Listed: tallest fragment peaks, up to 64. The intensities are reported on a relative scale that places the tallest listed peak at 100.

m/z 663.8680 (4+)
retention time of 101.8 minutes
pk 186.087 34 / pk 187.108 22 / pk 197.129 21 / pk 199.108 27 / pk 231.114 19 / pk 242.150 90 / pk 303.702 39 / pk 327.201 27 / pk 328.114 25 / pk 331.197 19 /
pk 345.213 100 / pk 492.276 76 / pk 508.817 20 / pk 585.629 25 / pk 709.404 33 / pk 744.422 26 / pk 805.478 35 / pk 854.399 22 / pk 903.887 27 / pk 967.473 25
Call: GIAIDPDDGIVVAPTKGEVTLVFPTK
Conf.: strong, 90%
Alternatives: -
Modifications: none; Chemical formula: C121H198N28O38; Mass error: +0.3 ppm; Matched intensity: 64%; Backbone bonds with an ion: 7 of 25; Precursor neutral mass: 2651.443 Da; Order taken from the database: G1-A3, I4-G9, A13-V19, T20-V22, P24-K26
Matched peaks:
pk 186.087 34 [unknown] / pk 187.108 22 [unknown] / pk 197.129 21 [unknown] / pk 199.108 27 [int(PT)] / pk 231.114 19 [unknown] / pk 242.150 90 [b3] / pk 303.702 39 [unknown] / pk 327.201 27 [y3-18] / pk 328.114 25 [int(DPD)] / pk 331.197 19 [unknown] /
pk 345.213 100 [y3] / pk 492.276 76 [y4] / pk 508.817 20 [unknown] / pk 585.629 25 [unknown] / pk 709.404 33 [unknown] / pk 744.422 26 [y14^2] / pk 805.478 35 [y7] / pk 854.399 22 [b9] / pk 903.887 27 [unknown] / pk 967.473 25 [b10]

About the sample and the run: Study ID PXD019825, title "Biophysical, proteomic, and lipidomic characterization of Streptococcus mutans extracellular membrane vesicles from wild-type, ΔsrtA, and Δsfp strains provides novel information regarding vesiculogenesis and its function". The sample comes from Streptococcus mutans serotype C. Sample details: material: cytoplasmic membrane; medium: Terleckyj defined medium; genotype: sfp deletion. Protease used: trypsin. Instrument: Q Exactive HF.